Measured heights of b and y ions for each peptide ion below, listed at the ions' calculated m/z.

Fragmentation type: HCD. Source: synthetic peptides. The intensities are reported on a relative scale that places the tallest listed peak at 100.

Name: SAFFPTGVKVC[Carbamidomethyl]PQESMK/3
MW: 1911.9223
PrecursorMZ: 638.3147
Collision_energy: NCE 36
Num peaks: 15
147.113 67 y1
159.076 45 b2
278.153 14 y2
306.145 91 b3
365.185 37 y3
494.228 21 y4
631.815 15 y11^2
682.339 62 y12^2
719.339 96 y6
730.865 100 y13^2
804.400 19 y14^2
879.370 76 y7
978.438 68 y8
1106.533 19 y9
1262.623 14 y11

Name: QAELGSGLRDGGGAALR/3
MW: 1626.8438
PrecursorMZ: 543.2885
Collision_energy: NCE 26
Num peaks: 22
175.119 2 y1
200.103 6 b2
272.664 1 y6^2
329.146 4 b3
358.688 1 y8^2
359.240 1 y3
436.738 4 y9^2
442.230 1 b4
456.749 2 b9^2
487.299 1 y5
493.281 2 y10^2
514.262 1 b10^2
521.791 15 y11^2
544.320 1 y6
565.307 19 y12^2
593.818 100 y13^2
601.342 10 y7
650.360 33 y14^2
714.881 32 y15^2
716.369 3 y8
727.373 1 b16^2
750.400 10 y16^2

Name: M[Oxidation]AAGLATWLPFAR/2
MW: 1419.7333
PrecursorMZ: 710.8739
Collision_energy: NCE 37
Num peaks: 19
175.119 25 y1
219.080 81 b2
246.156 6 y2
290.117 36 b3
347.138 20 b4
393.224 5 y3
395.224 2 y6^2
460.222 7 b5
490.277 89 y4
531.260 2 b6
603.361 33 y5
632.307 1 b7
789.441 40 y6
890.488 71 y7
961.525 100 y8
1074.609 25 y9
1131.631 85 y10
1202.668 51 y11
1273.705 10 y12

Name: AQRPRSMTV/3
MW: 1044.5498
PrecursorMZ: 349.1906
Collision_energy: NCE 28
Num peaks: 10
118.086 68 y1
200.103 10 b2
219.134 16 y2
305.183 28 b5^2
348.699 59 b6^2
356.204 14 b3
414.219 87 b7^2
423.734 7 y7^2
464.743 100 b8^2
487.764 7 y8^2

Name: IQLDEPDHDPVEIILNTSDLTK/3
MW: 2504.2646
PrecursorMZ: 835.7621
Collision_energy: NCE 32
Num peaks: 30
147.113 18 y1
242.150 100 b2
248.160 14 y2
355.234 10 b3
361.245 17 y3
470.261 7 b4
476.271 9 y4
532.238 7 b9^2
563.304 20 y5
580.765 7 b10^2
599.304 7 b5
630.299 11 b11^2
664.351 26 y6
694.820 47 b12^2
751.362 10 b13^2
778.394 77 y7
847.952 5 y15^2
891.478 93 y8
953.991 8 y17^2
1004.562 48 y9
1063.469 17 b9
1076.026 7 y19^2
1117.646 19 y10
1132.568 27 y20^2
1246.689 18 y11
1259.590 10 b11
1388.633 39 b12
1442.810 16 y13
1501.717 15 b13
1557.837 4 y14

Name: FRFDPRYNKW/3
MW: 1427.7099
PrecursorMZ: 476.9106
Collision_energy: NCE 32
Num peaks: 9
205.097 17 y1
304.177 8 b2
333.192 2 y2
410.217 2 b6^2
432.230 36 y6^2
451.245 2 b3
566.272 100 b4
612.817 2 b9^2
766.399 1 y5

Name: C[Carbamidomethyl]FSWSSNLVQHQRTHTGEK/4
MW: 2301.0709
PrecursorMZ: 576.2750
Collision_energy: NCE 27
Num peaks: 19
147.113 5 y1
308.106 21 b2
395.138 19 b3
440.897 3 y11^3
478.592 5 y12^3
516.606 6 y13^3
544.256 5 b13^3
545.617 14 y14^3
547.279 21 y9^2
574.627 51 y15^3
611.308 51 y10^2
636.654 23 y16^3
660.842 73 y11^2
665.665 62 y17^3
714.687 4 y18^3
717.384 34 y12^2
774.406 24 y13^2
817.922 30 y14^2
861.438 100 y15^2

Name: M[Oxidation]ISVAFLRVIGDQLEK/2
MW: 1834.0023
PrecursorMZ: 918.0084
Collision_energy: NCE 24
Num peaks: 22
147.113 34 y1
261.127 22 b2
276.155 30 y2
348.159 10 b3
389.239 16 y3
517.297 100 b9^2
517.298 100 y4
632.325 11 y5
689.346 42 y6
787.949 26 y14^2
802.430 18 y7
844.956 14 b15^2
934.518 10 b8
1033.586 12 b9
1057.600 13 y9
1146.670 42 b10
1203.692 10 b11
1317.753 9 y11
1318.719 74 b12
1388.790 10 y12
1559.861 20 b14
1688.904 13 b15

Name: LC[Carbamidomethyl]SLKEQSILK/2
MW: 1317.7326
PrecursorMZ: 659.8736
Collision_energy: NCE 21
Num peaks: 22
147.113 69 y1
260.197 52 y2
274.122 72 b2
361.154 27 b3
460.313 13 y4
473.737 8 b8^2
474.238 20 b4
523.316 59 y9^2
530.279 12 b9^2
586.821 15 b10^2
588.372 16 y5
602.333 19 b5
603.332 90 y10^2
717.414 51 y6
731.376 22 b6
845.509 40 y7
859.434 8 b7
946.466 15 b8
958.593 20 y8
1045.625 100 y9
1059.550 48 b9
1172.634 54 b10

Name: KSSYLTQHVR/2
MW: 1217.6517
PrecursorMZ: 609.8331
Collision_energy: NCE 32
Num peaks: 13
175.119 33 y1
216.134 14 b2
411.246 14 y3
458.754 13 y7^2
539.305 14 y4
545.786 21 y9^2
579.314 10 b5
640.353 48 y5
753.437 47 y6
916.500 30 y7
1003.532 67 y8
1044.547 14 b9
1090.564 100 y9

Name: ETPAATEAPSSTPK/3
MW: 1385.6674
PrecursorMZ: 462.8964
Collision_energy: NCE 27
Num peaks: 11
231.098 17 b2
244.166 18 y2
308.669 100 y6^2
344.187 11 y7^2
399.187 7 b4
470.225 56 b5
519.277 8 y5
578.796 10 y12^2
616.330 92 y6
687.367 16 y7
700.315 13 b7

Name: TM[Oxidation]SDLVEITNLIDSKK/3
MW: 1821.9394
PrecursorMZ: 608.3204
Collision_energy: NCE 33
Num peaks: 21
147.113 35 y1
249.090 28 b2
275.208 17 y2
362.240 31 y3
451.149 20 b4
459.766 20 y8^2
477.267 46 y4
516.308 18 y9^2
564.233 34 b5
580.830 9 y10^2
590.351 69 y5
630.364 16 y11^2
663.302 34 b6
703.435 38 y6
787.935 26 y14^2
792.344 40 b7
817.478 68 y7
905.428 11 b8
918.525 100 y8
1031.609 29 y9
1160.652 38 y10

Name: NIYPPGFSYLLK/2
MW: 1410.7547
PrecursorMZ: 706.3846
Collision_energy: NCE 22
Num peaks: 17
147.113 1 y1
228.134 43 b2
260.197 1 y2
391.198 45 b3
462.763 1 y8^2
488.250 2 b4
511.289 44 y9^2
536.344 1 y4
592.821 44 y10^2
623.376 1 y5
770.445 1 y6
827.466 1 y7
924.519 10 y8
1021.572 100 y9
1039.488 1 b9
1184.635 32 y10
1265.656 1 b11